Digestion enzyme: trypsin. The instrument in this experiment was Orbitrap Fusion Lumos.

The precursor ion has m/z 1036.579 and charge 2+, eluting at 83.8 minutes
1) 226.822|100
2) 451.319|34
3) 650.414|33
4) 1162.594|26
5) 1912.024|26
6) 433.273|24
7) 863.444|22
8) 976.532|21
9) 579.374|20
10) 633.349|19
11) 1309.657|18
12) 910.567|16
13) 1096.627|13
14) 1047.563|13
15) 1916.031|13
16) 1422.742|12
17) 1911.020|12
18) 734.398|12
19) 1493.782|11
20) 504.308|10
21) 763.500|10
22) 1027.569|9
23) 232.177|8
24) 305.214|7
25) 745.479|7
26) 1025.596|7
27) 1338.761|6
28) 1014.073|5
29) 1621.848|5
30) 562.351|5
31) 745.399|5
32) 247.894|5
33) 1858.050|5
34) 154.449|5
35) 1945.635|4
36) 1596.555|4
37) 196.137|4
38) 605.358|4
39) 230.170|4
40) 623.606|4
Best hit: (tmtpro)-QAETEIADFIAQK(tmtpro)
Assignment confidence: very strong
Mods: a TMTpro tag on the N-terminus and a TMTpro tag on K13 | Share of listed intensity explained: 63% | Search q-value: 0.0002 | Precursor neutral mass: 2071.143 Da | Order not shown by the fragments: none
Marked peaks:
1) 226.822|100 unknown
2) 451.319|34 y1
3) 650.414|33 y3
4) 1162.594|26 b8
5) 1912.024|26 unknown
6) 433.273|24 b1
7) 863.444|22 b5
8) 976.532|21 b6
9) 579.374|20 y2
10) 633.349|19 b3
11) 1309.657|18 b9
12) 910.567|16 y5
13) 1096.627|13 y7
14) 1047.563|13 b7
15) 1916.031|13 unknown
16) 1422.742|12 b10
17) 1911.020|12 unknown
18) 734.398|12 b4
19) 1493.782|11 b11
20) 504.308|10 b2
21) 763.500|10 y4
22) 1027.569|9 p-H2O++
23) 232.177|8 unknown
24) 305.214|7 cleaved tag
25) 745.479|7 unknown
26) 1025.596|7 y6
27) 1338.761|6 y9
28) 1014.073|5 unknown
29) 1621.848|5 b12
30) 562.351|5 y2-NH3
31) 745.399|5 unknown
32) 247.894|5 unknown
33) 1858.050|5 unknown
34) 154.449|5 unknown
35) 1945.635|4 unknown
36) 1596.555|4 unknown
37) 196.137|4 unknown
38) 605.358|4 y8++
39) 230.170|4 unknown
40) 623.606|4 unknown